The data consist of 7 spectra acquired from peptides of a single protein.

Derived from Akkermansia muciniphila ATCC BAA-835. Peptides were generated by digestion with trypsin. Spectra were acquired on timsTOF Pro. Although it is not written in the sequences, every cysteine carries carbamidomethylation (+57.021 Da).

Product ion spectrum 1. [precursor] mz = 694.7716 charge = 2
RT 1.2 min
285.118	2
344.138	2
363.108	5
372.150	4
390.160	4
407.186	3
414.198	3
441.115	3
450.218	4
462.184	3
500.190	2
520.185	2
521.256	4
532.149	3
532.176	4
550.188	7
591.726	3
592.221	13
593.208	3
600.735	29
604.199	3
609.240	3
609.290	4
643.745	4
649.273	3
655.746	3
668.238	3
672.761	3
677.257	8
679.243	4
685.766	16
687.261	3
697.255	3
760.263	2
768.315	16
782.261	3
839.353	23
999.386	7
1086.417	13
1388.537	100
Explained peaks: y4 (450.218), y5 (521.256), y7 (768.315), y8 (839.353), y9 (999.386), y9 2+ (500.190), y10 (1086.417), y11 2+ (600.735), b4 (390.160), b5 (550.188), y11-H2O 2+ (591.726), y11-NH3 2+ (592.221), b3-H2O (285.118), b4-H2O (372.150), b5-H2O (532.176), b6-NH3 (604.199), prec-H2O 2+ (685.766), prec (1388.537)
Ranking:
1) STNSCACSASTDK 0.99

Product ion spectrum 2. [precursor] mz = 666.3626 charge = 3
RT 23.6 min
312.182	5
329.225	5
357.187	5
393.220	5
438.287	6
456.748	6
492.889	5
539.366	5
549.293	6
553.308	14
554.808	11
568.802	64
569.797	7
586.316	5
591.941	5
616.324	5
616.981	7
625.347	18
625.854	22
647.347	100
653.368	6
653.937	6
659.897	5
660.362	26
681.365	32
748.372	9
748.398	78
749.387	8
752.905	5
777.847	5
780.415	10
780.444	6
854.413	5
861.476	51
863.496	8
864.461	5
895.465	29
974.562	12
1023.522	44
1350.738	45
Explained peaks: y5 (647.347), y6 (748.398), y7 (861.476), y8 (974.562), y13 2+ (780.415), y15 2+ (864.461), b4 (438.287), b5 (553.308), b6 (681.365), b7 (780.444), b8 (895.465), b9 (1023.522), b10 2+ (568.802), b11 2+ (625.347), b12 (1350.738), prec-H2O 3+ (660.362), b11 2+ isotope (625.854)
Ranking:
1) RIPADQVDQLLTPIFDR 0.99

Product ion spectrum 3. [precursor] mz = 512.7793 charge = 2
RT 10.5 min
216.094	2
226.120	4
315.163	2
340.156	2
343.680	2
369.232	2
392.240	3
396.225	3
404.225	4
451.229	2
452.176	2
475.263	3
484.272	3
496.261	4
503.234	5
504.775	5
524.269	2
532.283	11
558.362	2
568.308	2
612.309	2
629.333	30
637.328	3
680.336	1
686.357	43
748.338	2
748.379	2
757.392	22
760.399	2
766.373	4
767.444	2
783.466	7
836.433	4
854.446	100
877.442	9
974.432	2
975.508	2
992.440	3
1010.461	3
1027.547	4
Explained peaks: y4 (404.225), y5 (475.263), y6 (532.283), y7 (629.333), y8 (686.357), y8 2+ (343.680), y9 (757.392), y10 (854.446), y11 2+ (484.272), b5 (396.225), y7-NH3 (612.309), y10-H2O (836.433), int PAG (226.120), int PAGPGA (451.229)
Ranking:
1) GLPAGPGAATGR 0.99

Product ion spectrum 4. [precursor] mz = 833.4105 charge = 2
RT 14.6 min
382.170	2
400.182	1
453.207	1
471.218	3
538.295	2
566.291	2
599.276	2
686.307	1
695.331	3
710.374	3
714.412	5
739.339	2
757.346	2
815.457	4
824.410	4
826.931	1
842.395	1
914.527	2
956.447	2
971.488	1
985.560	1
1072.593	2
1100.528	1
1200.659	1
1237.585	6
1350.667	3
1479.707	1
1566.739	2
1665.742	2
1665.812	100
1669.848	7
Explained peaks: y6 (710.374), y7 (824.410), y8 (971.488), y9 (1100.528), y10 (1237.585), y11 (1350.667), y12 (1479.707), y13 (1566.739), b5 (566.291), b6 (695.331), b7 (842.395), b8 (956.447), a5 (538.295), prec (1665.812)
Ranking:
1) VSELHEFNPMLGHR 0.99

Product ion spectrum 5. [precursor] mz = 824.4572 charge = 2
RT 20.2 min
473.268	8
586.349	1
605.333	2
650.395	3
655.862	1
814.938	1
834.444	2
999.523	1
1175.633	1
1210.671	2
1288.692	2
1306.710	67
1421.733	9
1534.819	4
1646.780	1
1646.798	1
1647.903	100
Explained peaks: y4 (473.268), y5 (586.349), y8 (999.523), y10 2+ (605.333), y11 (1306.710), y12 (1421.733), y13 (1534.819), b10 (1175.633), y11-H2O (1288.692), prec (1647.903)
Ranking:
1) LLDPPLHEFLPQTK 0.99

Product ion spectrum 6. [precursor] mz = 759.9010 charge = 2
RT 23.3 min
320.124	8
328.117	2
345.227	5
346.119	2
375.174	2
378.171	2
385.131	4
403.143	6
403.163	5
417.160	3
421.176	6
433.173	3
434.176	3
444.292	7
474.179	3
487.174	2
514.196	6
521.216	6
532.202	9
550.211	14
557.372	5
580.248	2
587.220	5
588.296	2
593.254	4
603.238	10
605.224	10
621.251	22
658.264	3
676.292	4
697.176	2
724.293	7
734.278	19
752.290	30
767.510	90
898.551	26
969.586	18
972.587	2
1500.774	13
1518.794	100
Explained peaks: y3 (345.227), y4 (444.292), y5 (557.372), y7 (767.510), y8 (898.551), y9 (969.586), b3 (320.124), b4 (421.176), b5 (550.211), b6 (621.251), b7 (752.290), b4-H2O (403.163), b5-H2O (532.202), b6-H2O (603.238), b7-H2O (734.278), a6 (593.254), a7 (724.293), prec (1518.794), int GDTE (403.143), int DTEA (417.160), int TEAM (433.173)
Ranking:
1) FGDTEAMPLLVAVR 0.99

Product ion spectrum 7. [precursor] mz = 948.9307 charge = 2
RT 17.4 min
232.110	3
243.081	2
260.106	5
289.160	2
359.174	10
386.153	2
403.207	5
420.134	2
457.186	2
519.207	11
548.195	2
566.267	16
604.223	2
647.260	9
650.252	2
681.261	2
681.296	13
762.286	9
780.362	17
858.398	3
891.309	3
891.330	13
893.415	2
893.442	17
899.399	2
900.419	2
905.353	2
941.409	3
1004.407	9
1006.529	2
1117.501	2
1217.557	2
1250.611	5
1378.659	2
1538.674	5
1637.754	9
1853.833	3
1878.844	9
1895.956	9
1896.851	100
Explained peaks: y2 (289.160), y3 (403.207), y4 (566.267), y5 (681.296), y6 (780.362), y7 (893.442), y8 (1006.529), y10 (1250.611), y12 (1378.659), y13 (1538.674), y14 (1637.754), y15 2+ (899.399), b2 (260.106), b3 (359.174), b4 (519.207), b6 (647.260), b7 (762.286), b8 (891.330), b9 (1004.407), b10 (1117.501), a2 (232.110), prec (1896.851), int CVC (420.134)
Ranking:
1) VCVCGADEIIVDYNNR 0.99

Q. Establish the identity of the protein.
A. Pyruvate, phosphate dikinase (Amuc_1974, B2UNS1).

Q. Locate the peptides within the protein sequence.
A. STNSCACSASTDK (2-14), FGDTEAMPLLVAVR (95-108), RIPADQVDQLLTPIFDR (391-407), GLPAGPGAATGR (419-430), VCVCGADEIIVDYNNR (490-505), LLDPPLHEFLPQTK (658-671), VSELHEFNPMLGHR (692-705).

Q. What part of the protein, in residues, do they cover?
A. Of 914 residues, they cover 100 (11%).